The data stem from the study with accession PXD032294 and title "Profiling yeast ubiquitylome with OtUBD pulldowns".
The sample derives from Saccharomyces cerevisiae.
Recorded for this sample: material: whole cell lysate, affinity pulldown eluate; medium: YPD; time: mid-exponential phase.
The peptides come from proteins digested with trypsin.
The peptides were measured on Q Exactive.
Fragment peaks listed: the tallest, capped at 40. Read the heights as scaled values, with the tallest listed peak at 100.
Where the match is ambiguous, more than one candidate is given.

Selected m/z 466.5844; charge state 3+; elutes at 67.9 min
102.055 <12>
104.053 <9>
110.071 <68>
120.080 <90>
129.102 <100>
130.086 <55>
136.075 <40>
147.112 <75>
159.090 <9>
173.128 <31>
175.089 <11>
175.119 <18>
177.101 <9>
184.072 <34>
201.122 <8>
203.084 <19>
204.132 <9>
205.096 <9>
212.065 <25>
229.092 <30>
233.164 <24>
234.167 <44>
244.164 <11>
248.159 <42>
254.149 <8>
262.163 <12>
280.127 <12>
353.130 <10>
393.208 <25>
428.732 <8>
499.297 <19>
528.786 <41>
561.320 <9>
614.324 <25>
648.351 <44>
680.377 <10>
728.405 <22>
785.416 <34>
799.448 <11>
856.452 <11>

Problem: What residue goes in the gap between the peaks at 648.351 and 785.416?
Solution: Observed difference: 137.065. Matching residue: histidine (H). Residue mass: 137.059.

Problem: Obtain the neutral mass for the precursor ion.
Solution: 1396.731 Da, obtained as 3 × (m/z − 1.00728).

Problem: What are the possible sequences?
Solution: NNISLAHSALETK
Reliability: high

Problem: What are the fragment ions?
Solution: 129.102 [y1-H2O], 147.112 [y1], 110.071 [imm. H], 130.086 [y1-NH3], 648.351 [y6], 248.159 [y2], 528.786 [y10^2+], 785.416 [y7], 173.128 [int. IS-CO], 229.092 [b2], 393.208 [y7^2+], 212.065 [b2-NH3], 102.055 [imm. E], 856.452 [y8], 561.320 [y5], 201.122 [int. IS], 428.732 [y8^2+]

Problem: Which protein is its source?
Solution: Conserved oligomeric Golgi complex subunit 4 (COG4, Q06096), residues 135 to 147.